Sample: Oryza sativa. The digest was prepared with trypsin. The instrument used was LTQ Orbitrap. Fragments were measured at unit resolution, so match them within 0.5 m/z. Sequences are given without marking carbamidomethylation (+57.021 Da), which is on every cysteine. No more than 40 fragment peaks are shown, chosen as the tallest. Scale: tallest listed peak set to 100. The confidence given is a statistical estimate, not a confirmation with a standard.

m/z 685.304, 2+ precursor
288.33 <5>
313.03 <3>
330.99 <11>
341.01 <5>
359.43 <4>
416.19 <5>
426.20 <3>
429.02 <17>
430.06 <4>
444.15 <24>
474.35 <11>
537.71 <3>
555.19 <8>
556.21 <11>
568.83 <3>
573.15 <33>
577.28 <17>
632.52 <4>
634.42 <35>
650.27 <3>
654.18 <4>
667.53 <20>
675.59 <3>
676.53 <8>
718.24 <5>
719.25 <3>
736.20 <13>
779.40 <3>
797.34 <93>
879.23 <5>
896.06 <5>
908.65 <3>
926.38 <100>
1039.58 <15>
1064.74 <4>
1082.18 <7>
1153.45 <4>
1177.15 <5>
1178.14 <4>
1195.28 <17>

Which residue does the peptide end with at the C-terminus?
Arginine [R].

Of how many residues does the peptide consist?
The peptide has 11 residues.

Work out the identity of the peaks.
y_7 (926.38), y_6 (797.34), y_5 (634.42), b_5 (573.15), b_4 (444.15), b_10 (1195.28), y_9 2+ (577.28), y_8 (1039.58), b_6 (736.20), y_4 (474.35), b_5-NH3 (556.21), b_3 (330.99), b_5-H2O (555.19), b_9 (1082.18), a_4 (416.19), y_2 (288.33), b_6-H2O (718.24), b_7-NH3 (879.23), y_9 (1153.45), b_3-H2O (313.03), b_4-H2O (426.20), y_6-H2O (779.40)

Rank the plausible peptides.
1) DTNLEYCDALR	high

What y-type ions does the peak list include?
y2, y4, y5, y6, y7, y8 and y9.